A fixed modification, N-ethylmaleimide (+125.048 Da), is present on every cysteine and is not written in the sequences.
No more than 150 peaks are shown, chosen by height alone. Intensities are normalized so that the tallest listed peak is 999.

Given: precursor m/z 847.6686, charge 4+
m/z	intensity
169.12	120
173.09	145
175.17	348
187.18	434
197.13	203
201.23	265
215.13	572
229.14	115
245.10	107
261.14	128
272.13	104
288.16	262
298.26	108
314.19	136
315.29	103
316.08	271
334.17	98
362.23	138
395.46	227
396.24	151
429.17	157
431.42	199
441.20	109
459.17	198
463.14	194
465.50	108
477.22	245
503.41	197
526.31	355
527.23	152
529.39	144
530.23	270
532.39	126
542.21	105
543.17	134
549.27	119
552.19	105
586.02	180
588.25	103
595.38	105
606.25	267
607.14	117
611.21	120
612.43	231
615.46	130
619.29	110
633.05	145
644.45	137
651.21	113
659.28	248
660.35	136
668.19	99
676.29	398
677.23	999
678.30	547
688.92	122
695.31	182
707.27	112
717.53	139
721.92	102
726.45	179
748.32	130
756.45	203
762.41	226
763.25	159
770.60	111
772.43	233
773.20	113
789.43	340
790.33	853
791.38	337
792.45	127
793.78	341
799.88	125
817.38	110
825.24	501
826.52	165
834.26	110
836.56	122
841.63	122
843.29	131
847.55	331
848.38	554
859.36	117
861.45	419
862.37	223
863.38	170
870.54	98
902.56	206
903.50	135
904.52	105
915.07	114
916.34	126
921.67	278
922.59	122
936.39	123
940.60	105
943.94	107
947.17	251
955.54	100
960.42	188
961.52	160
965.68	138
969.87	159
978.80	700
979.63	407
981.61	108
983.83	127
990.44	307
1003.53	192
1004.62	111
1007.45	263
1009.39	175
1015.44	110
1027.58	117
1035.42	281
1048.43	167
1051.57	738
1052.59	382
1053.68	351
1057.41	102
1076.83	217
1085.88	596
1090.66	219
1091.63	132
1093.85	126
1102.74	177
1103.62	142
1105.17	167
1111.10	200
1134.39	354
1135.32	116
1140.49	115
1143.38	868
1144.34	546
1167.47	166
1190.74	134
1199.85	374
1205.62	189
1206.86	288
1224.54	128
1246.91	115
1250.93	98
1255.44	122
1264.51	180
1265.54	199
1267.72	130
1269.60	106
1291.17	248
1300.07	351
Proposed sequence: (+42.01)-TAFDEAIAELDTLNEESYKDSTLIM(+15.99)QLLR
Match confidence: 60%
Marked peaks: {"175.17": "y1", "187.18": "a2", "215.13": "b2", "288.16": "y2", "334.17": "a3", "362.23": "b3", "459.17": "b4-18", "477.22": "b4", "529.39": "y4", "588.25": "b5-18", "606.25": "b5", "607.14": "b5 13C", "659.28": "b6-18 or y5-17", "676.29": "y5", "677.23": "b6", "678.30": "b6 13C", "789.43": "y6", "790.33": "b7", "791.38": "b7 13C", "861.45": "b8", "862.37": "b8 13C", "902.56": "y7", "903.50": "y7 13C", "921.67": "y15^2", "978.80": "y16^2", "990.44": "b9", "1003.53": "y8", "1004.62": "y8 13C", "1085.88": "y18^2", "1090.66": "y9", "1091.63": "y9 13C", "1143.38": "y19^2", "1199.85": "y20^2", "1205.62": "y10", "1300.07": "b23^2 or y22^2"}

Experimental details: Species listed for the study: Homo sapiens and Mus musculus. The study asks whether disrupting selenocysteine metabolism upstream of GPX4 drives oxidative cell death, measuring protein S-cysteinylation. PSTK-knockout human HT-1080 cells and Txnrd1-knockout mouse Pfa1 cells were treated with or without buthionine sulfoximine to deplete glutathione, in the presence of liproxstatin-1, and cysteinylated, NEM-capped and unmodified cysteines were quantified in the same run. Recorded for this sample: extract: in-gel tryptic digest. The protease here was trypsin. Instrument: Orbitrap Fusion Lumos (fragmentation by HCD). Expect fragment mass errors of up to 0.5 m/z.